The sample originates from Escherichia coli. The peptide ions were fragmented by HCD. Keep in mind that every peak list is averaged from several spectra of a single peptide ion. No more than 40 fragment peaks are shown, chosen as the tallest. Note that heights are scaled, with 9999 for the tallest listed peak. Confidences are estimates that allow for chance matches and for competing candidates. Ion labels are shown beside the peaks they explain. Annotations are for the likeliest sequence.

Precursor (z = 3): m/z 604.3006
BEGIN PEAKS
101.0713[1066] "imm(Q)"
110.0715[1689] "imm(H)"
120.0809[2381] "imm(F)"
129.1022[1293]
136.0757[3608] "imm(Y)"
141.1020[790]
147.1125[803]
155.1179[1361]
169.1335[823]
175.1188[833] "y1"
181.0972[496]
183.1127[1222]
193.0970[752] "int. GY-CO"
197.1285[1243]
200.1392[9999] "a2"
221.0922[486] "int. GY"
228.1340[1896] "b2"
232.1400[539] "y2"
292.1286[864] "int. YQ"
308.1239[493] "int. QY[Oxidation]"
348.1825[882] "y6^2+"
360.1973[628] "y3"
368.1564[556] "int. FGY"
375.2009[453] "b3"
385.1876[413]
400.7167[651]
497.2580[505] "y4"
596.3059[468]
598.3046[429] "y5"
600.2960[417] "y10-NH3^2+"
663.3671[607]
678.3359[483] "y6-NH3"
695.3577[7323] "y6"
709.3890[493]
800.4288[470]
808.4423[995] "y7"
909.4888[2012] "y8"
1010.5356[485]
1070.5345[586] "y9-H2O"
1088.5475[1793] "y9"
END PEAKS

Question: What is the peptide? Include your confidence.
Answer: {"NIFGYQY[Oxidation]TIPTHQGR": "99%"}

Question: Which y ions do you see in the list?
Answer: y1, y2, y3, y4, y5, y6, y7, y8 and y9.

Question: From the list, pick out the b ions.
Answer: b2 and b3.

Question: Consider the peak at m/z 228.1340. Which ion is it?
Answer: The peak at m/z 228.1340 comes from b2, that is, the first 2 residues (NI), charge 1+.

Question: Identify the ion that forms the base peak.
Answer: The ion observed at m/z 200.1392 is a2. It represents the first 2 residues (NI), charge 1+, minus CO.